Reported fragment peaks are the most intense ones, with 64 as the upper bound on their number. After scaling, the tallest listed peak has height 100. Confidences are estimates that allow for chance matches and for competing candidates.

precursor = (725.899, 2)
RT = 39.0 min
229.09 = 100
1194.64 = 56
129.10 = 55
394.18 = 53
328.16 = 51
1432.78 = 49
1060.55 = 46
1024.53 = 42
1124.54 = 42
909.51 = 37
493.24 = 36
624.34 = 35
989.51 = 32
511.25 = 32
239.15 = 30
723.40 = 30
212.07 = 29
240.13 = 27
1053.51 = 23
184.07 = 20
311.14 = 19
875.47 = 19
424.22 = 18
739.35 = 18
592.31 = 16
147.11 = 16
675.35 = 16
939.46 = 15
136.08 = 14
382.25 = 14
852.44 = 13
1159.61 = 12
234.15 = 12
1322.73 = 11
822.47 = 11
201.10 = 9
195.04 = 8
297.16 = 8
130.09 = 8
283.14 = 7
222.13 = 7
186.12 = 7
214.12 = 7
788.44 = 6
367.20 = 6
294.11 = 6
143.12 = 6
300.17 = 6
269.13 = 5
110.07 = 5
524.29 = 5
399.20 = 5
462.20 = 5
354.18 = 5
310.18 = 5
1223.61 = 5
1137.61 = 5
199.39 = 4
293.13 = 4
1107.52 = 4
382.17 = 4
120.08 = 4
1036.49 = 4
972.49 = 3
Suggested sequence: QKGIDSVVLSGGYK
Chance of being right: 99%
Competing matches: n/a
PTMs: none; Chemical formula: C64H107N17O21; Calculated mass: 1449.7827 Da; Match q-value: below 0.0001; Protein match: Pyridine nucleotide-disulfide oxidoreductase (FUT82_17000, A0A0B7GSM5); Position in protein: 520-533
Fragment ions:
147.11 → y1
310.18 → y2
367.20 → y3
424.22 → y4
511.25 → y5
624.34 → y6
723.40 → y7
822.47 → y8
909.51 → y9
1024.53 → y10
1137.61 → y11
1194.64 → y12
1322.73 → y13
129.10 → y1-H2O
130.09 → y1-NH3
493.24 → y5-H2O
239.15 → b2-H2O
240.13 → b2-NH3
297.16 → b3-NH3
524.29 → b5-H2O
136.08 → Imm-Y
Likely interfering peptide: NNVANSLM[+15.9949]VVC[+57.0215]SK, 2+, precursor 726.35. Ions: b2 229.09, y2 234.15, b3 328.16, y3 394.18, b4 399.20, y5 592.31, y6 739.35, y7 852.44, y8 939.46, y9 1053.51, y10 1124.54, y11 1223.61

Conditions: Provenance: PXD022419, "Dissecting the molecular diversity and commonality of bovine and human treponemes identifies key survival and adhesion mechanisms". Experimental condition: organism: Treponema phagedenis; material: cell pellet. Enzyme used for proteolysis: trypsin. The mass spectrometer used for acquisition was Q Exactive.